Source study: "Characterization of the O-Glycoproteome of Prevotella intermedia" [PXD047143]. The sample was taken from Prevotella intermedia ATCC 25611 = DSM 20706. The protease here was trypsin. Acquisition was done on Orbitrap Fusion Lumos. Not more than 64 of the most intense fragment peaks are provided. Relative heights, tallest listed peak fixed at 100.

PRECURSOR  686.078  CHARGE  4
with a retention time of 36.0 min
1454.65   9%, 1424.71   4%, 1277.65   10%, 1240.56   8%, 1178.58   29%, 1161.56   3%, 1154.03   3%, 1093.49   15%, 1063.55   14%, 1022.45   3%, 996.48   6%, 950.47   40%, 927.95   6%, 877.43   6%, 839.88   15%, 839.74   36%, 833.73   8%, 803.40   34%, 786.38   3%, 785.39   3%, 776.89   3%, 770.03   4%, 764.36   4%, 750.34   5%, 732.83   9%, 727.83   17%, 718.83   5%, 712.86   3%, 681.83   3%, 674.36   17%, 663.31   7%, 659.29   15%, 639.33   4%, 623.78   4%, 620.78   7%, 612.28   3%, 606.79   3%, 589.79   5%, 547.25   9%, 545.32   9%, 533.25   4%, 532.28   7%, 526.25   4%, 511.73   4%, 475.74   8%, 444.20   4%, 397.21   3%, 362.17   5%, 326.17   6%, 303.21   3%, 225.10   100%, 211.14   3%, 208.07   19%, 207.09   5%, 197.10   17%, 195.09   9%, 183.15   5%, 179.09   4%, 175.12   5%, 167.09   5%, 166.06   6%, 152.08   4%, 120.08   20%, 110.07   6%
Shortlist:
- SHPLDAEHTSNGAFVDLFEENQKR	very strong
Theoretical neutral mass: 2740.2841 Da
Cleavages seen: 17 of 23
Precursor neutral mass: 2740.283 Da
Order not fixed by the main ion series: S1-H2, P3-L4, D5-E7, S10-N11, N21-Q22
Annotation: 110.07 (immonium H) | 120.08 (immonium F) | 175.12 (y1) | 183.15 (int. PL-CO) | 197.10 (a2) | 207.09 (b2-H2O) | 211.14 (int. PL) | 225.10 (b2) | 303.21 (y2) | 326.17 (int. PLD) | 362.17 (int. FVD) | 397.21 (int. PLDA) | 444.20 (b8(2+)) | 475.74 (y7(2+)) | 526.25 (int. PLDAE) | 532.28 (y8(2+)) | 545.32 (y4) | 589.79 (y9(2+)) | 623.78 (b12(2+)) | 639.33 (y10(2+)) | 659.29 (b13(2+)) | 663.31 (int. PLDAEH) | 674.36 (y5) | 681.83 (parent-NH3(4+)) | 712.86 (y11(2+)) | 732.83 (b14(2+)) | 750.34 (b7) | 776.89 (y13(2+)) | 785.39 (y6-H2O) | 786.38 (y6-NH3) | 803.40 (y6) | 839.74 (y22(3+)) | 839.88 (b16(2+)) | 877.43 (y15(2+)) | 927.95 (y16(2+)) | 950.47 (y7) | 996.48 (y17(2+)) | 1063.55 (y8) | 1154.03 (y20(2+)) | 1161.56 (y9-NH3) | 1178.58 (y9) | 1277.65 (y10) | 1424.71 (y11)